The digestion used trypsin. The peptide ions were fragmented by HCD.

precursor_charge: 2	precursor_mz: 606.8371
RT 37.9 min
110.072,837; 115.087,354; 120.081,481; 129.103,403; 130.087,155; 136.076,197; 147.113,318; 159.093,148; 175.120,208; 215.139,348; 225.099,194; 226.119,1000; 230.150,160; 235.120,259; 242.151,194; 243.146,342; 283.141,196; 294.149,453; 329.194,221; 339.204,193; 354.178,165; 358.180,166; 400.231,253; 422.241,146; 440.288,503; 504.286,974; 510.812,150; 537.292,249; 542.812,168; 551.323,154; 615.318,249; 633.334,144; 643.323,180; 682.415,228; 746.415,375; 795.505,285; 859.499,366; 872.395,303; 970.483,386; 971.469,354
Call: AGPQLLEPIM(ox)K
P(correct): 0.99
Could also be: none
Modifications: oxidation on M10; Monoisotopic mass: 1211.6584 Da; Error: +1.0 ppm; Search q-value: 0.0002; Observed mass: 1211.660 Da
Fragment ions: 129.103 -> y_1-H2O; 130.087 -> y_1-NH3; 147.113 -> y_1; 226.119 -> b_3; 230.150 -> y_2-CH4SO; 283.141 -> internal-GPQ; 294.149 -> y_2; 339.204 -> internal-PQL; 354.178 -> b_4; 358.180 -> internal-PIM(ox); 440.288 -> y_4-CH4SO; 504.286 -> y_4; 510.812 -> y_9-CH4SO^2; 542.812 -> y_9^2; 615.318 -> y_5-H2O; 633.334 -> y_5; 682.415 -> y_6-CH4SO; 746.415 -> y_6; 795.505 -> y_7-CH4SO; 859.499 -> y_7